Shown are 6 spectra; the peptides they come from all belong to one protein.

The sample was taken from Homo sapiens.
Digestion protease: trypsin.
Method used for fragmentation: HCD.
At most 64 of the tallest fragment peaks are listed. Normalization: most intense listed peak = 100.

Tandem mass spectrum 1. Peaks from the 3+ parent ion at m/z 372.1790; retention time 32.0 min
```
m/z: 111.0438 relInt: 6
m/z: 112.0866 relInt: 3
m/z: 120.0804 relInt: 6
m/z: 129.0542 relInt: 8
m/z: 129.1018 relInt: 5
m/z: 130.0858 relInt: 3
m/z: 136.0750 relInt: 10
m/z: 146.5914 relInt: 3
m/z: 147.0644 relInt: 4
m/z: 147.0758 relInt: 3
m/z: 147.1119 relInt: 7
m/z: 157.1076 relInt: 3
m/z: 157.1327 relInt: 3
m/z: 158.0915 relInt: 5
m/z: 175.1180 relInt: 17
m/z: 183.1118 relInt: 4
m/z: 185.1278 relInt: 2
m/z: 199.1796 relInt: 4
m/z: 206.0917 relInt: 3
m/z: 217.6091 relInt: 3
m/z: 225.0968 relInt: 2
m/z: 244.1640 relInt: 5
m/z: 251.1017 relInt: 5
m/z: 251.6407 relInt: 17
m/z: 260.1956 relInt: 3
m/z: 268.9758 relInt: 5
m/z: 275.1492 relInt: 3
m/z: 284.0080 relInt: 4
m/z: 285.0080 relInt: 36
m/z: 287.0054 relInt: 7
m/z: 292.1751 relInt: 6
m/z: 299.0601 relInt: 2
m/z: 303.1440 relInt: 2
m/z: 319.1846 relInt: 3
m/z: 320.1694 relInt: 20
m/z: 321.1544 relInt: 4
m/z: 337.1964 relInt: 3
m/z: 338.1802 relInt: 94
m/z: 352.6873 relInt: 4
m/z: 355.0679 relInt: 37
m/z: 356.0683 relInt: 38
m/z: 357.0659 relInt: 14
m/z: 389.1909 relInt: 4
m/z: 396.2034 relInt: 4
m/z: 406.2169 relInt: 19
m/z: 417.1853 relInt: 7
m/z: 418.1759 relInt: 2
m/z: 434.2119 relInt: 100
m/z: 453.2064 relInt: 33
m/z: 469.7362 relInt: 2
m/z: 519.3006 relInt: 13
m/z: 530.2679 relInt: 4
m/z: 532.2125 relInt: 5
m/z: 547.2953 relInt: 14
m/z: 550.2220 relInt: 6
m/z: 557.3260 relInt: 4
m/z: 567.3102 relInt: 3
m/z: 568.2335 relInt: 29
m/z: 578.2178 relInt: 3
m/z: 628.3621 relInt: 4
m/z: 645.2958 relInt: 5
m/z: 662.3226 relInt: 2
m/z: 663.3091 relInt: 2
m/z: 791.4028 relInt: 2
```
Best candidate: RYNLDDYR (99%)
Marked peaks:
  434.2119 b3
  338.1802 y2
  453.2064 y3
  568.2335 y4
  320.1694 b2
  406.2169 a3
  175.1180 y1
  547.2953 b4
  519.3006 a4
  136.0750 Y immonium
  417.1853 b3-NH3
  292.1751 a2
  550.2220 y4-H2O
  158.0915 y1-NH3
  645.2958 b5-NH3
  530.2679 b4-NH3
  321.1544 y2-NH3
  112.0866 R-NH3 immonium
  157.1076 y1-H2O
  217.6091 b3++
  303.1440 b2-NH3
  662.3226 b5
  663.3091 y5-H2O

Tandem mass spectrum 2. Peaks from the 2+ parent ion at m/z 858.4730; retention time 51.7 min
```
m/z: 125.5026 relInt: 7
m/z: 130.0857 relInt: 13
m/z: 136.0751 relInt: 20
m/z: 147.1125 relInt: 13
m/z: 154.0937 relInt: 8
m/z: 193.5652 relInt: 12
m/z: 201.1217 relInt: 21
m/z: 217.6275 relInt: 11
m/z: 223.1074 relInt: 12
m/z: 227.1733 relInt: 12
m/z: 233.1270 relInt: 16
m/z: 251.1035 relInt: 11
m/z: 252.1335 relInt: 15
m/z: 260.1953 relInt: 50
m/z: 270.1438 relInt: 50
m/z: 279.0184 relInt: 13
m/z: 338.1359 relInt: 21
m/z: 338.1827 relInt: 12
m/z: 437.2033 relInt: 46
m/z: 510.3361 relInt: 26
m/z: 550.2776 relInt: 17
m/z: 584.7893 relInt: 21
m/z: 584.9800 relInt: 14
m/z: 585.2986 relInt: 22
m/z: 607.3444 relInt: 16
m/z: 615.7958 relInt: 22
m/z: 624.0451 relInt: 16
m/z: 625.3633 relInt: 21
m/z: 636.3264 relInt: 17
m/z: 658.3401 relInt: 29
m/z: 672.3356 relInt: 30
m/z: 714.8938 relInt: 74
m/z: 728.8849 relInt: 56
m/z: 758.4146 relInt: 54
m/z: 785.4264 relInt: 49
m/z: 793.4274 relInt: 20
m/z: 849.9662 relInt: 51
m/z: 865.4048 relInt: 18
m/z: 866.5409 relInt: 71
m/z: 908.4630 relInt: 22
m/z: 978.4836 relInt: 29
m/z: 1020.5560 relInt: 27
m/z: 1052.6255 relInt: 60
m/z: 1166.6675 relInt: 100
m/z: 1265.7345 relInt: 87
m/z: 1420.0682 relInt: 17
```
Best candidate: ISSYVNWIKDHLIK (99%)
Marked peaks:
  1166.6675 y9
  1265.7345 y10
  714.8938 y11++
  866.5409 y7
  1052.6255 y8
  728.8849 b12++
  758.4146 y12++
  849.9662 parent-NH3++
  270.1438 b3-H2O
  260.1953 y2
  785.4264 b13++
  437.2033 internal-SSYV
  672.3356 b11++
  510.3361 y4
  625.3633 y5
  201.1217 b2
  793.4274 y13-NH3++
  136.0751 Y immonium
  550.2776 b5
  607.3444 y5-H2O
  130.0857 y1-NH3
  147.1125 y1
  223.1074 internal-SY-CO
  227.1733 internal-LI
  251.1035 internal-SY

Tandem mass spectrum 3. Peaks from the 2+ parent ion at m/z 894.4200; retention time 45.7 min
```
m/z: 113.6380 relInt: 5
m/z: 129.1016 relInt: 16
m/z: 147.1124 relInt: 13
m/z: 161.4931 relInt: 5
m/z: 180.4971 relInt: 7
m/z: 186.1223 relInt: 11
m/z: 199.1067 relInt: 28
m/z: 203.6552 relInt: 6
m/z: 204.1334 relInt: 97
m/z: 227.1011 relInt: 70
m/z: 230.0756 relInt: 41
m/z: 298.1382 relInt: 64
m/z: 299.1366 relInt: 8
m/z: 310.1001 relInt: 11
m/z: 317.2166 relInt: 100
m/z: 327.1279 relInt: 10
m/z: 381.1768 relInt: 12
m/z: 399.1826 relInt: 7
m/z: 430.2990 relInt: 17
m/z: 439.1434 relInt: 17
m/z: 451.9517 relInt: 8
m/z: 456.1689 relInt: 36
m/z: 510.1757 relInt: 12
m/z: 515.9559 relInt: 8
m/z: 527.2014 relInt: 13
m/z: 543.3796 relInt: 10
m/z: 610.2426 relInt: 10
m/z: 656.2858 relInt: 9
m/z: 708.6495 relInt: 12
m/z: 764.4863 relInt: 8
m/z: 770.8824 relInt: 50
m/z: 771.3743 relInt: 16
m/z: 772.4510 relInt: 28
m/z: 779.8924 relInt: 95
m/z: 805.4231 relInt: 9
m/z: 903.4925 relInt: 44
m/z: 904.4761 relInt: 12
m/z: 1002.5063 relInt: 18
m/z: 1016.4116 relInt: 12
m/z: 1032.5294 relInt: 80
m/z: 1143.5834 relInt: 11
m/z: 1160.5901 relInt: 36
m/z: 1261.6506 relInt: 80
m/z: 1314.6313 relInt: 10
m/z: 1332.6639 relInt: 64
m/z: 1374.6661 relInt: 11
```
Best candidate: DNPEATQQ[Deamidated]MNDLIIGK (98%)
Marked peaks:
  317.2166 y3
  204.1334 y2
  779.8924 y14++
  1032.5294 y9
  1261.6506 y11
  227.1011 internal-PE
  298.1382 internal-PEA
  1332.6639 y12
  770.8824 y14-H2O++
  903.4925 y8
  230.0756 b2
  1160.5901 y10
  456.1689 b4
  199.1067 internal-PE-CO
  772.4510 y7
  430.2990 y4
  439.1434 b4-NH3
  129.1016 y1-H2O
  771.3743 y14-NH3++
  147.1124 y1
  527.2014 b5
  510.1757 b5-NH3
  186.1223 y2-H2O
  310.1001 b3-NH3
  610.2426 b6-H2O
  327.1279 b3
  543.3796 y5
  656.2858 internal-PEATQQ[Deamidated]
  299.1366 a3
  399.1826 internal-PEAT

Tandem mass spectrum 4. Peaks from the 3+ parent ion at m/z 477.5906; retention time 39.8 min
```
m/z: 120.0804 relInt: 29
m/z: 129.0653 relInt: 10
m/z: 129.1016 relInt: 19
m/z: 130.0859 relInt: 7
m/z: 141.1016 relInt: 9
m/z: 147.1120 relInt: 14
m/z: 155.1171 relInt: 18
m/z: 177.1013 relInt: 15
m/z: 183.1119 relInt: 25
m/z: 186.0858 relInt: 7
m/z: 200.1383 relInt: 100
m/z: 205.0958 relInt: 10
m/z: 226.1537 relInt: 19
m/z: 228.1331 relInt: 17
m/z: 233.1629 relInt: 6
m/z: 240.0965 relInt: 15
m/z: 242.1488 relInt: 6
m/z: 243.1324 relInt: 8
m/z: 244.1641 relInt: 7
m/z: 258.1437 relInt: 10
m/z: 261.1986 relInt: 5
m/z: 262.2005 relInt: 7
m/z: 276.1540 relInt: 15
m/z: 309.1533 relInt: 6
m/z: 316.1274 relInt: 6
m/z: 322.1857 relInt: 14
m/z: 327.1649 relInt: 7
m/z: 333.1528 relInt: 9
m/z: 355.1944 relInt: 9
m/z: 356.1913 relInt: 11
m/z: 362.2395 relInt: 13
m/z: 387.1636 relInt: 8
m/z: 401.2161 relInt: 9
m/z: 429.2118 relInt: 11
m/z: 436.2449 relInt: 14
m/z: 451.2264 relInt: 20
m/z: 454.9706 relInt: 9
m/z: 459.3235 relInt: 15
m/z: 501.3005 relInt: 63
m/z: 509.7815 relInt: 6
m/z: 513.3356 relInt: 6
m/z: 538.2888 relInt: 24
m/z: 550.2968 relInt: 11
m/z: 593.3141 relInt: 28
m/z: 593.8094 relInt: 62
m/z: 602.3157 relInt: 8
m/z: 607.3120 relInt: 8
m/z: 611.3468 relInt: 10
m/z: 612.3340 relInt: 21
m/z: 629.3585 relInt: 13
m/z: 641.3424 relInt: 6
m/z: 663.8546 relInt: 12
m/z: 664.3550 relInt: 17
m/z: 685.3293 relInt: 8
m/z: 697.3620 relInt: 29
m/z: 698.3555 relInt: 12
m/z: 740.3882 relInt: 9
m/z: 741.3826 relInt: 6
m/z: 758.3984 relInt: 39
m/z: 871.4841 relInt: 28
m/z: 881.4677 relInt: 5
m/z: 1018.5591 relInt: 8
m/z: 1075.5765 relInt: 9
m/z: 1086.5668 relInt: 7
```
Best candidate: NLQGFLEQPKEK (99%)
Marked peaks:
  200.1383 a2
  501.3005 y4
  593.8094 y10-NH3++
  758.3984 y6
  120.0804 F immonium
  593.3141 y10-H2O++
  871.4841 y7
  538.2888 y9++
  612.3340 y5-NH3
  129.1016 y1-H2O
  226.1537 internal-PK
  228.1331 b2
  177.1013 internal-GF-CO
  276.1540 y2
  147.1120 y1
  436.2449 y7++
  629.3585 y5
  356.1913 b3
  205.0958 internal-GF
  611.3468 y5-H2O
  258.1437 y2-H2O
  355.1944 internal-PKE
  333.1528 internal-QGF
  1075.5765 y9
  740.3882 y6-H2O
  243.1324 internal-LE
  1018.5591 y8
  602.3157 y10++
  186.0858 internal-QG
  130.0859 y1-NH3
  509.7815 y8++
  242.1488 y4-H2O++

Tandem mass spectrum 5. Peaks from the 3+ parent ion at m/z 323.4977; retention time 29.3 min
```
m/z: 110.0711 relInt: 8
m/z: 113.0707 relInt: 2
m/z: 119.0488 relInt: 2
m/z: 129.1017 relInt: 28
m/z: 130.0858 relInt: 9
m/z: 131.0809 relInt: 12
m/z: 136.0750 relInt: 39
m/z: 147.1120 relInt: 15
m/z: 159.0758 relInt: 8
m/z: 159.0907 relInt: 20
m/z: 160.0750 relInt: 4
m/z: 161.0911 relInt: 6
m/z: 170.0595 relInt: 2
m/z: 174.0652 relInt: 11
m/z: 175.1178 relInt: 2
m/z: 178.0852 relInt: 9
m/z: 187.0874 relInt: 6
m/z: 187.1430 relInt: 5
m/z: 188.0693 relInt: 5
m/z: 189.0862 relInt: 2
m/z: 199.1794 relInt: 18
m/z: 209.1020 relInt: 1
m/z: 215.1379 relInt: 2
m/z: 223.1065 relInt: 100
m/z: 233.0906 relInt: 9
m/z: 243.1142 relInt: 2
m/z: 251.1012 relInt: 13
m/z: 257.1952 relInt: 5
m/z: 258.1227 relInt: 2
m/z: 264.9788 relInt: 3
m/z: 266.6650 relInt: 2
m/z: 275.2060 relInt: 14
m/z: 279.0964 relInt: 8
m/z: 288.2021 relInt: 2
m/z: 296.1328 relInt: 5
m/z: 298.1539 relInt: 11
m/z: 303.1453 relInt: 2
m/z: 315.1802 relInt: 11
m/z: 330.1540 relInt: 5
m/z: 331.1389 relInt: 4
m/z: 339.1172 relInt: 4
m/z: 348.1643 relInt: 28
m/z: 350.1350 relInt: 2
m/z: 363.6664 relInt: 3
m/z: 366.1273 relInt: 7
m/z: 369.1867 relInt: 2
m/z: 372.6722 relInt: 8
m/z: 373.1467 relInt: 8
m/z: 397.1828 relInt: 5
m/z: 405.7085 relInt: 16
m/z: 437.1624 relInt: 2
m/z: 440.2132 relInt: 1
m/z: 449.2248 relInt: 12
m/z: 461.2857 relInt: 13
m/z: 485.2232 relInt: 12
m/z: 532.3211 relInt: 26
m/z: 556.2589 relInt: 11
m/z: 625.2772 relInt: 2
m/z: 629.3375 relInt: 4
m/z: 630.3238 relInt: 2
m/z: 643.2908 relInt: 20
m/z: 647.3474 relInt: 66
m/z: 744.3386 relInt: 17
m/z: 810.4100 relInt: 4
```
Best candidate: ASYDAWKK (99%)
Marked peaks:
  223.1065 internal-SY-CO
  647.3474 y5
  136.0750 Y immonium
  129.1017 y1-H2O
  532.3211 y4
  159.0907 W immonium
  405.7085 y6++
  147.1120 y1
  275.2060 y2
  251.1012 internal-SY
  461.2857 y3
  131.0809 a2
  449.2248 y7++
  315.1802 internal-WK
  233.0906 internal-SY-H2O
  130.0858 y1-NH3
  279.0964 internal-YD
  159.0758 b2
  373.1467 internal-DAW
  366.1273 internal-SYD
  257.1952 y2-H2O
  629.3375 y5-H2O
  810.4100 y6
  266.6650 y4++
  437.1624 b4
  630.3238 y5-NH3
  258.1227 internal-AW
  350.1350 internal-YDA

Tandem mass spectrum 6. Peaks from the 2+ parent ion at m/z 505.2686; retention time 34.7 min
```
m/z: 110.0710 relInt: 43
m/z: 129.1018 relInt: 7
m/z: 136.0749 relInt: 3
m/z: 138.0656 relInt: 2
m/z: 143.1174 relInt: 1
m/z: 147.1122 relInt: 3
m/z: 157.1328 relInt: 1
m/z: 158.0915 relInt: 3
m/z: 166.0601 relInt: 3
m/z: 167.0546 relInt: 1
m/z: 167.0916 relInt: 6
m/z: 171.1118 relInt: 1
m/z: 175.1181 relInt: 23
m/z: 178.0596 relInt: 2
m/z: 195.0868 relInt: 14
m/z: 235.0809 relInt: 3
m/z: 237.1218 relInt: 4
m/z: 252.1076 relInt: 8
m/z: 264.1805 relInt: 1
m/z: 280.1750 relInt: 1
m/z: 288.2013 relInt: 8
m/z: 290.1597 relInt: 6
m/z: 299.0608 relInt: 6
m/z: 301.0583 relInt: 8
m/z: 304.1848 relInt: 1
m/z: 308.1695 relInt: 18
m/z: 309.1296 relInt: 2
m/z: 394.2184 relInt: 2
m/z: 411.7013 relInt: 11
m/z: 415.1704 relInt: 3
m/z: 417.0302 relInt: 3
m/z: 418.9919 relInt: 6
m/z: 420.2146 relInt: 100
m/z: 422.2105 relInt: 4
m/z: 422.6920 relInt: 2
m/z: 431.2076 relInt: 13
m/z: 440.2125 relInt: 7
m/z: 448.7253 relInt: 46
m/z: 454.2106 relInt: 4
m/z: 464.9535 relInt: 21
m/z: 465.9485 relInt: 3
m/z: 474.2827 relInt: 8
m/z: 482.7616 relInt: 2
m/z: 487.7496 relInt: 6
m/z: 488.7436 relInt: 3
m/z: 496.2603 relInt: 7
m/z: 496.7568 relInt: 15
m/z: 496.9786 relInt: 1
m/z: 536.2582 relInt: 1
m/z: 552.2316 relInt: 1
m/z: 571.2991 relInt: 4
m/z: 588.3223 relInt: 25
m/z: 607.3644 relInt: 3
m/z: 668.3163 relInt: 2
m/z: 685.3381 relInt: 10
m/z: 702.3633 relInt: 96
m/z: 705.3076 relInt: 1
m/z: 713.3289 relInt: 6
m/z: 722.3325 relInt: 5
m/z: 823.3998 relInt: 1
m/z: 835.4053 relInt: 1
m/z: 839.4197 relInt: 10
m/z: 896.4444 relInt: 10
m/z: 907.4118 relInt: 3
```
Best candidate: LGHNNWLR (99%)
Marked peaks:
  420.2146 y6++
  702.3633 y5
  448.7253 y7++
  110.0710 H immonium
  588.3223 y4
  175.1181 y1
  308.1695 b3
  496.7568 parent-NH3++
  195.0868 internal-GH
  411.7013 y6-NH3++
  839.4197 y6
  896.4444 y7
  685.3381 y5-NH3
  288.2013 y2
  474.2827 y3
  252.1076 internal-HN
  440.2125 y7-NH3++
  496.2603 parent-H2O++
  290.1597 b3-H2O
  167.0916 internal-GH-CO
  722.3325 b6
  422.2105 b4
  571.2991 y4-NH3
  158.0915 y1-NH3
  415.1704 internal-NNW
  394.2184 a4
  309.1296 internal-GHN
  705.3076 b6-NH3
  280.1750 a3
  536.2582 b5
  171.1118 b2
  143.1174 a2
  552.2316 internal-HNNW

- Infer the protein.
  E3 ubiquitin-protein ligase UBR4 (UBR4, Q5T4S7).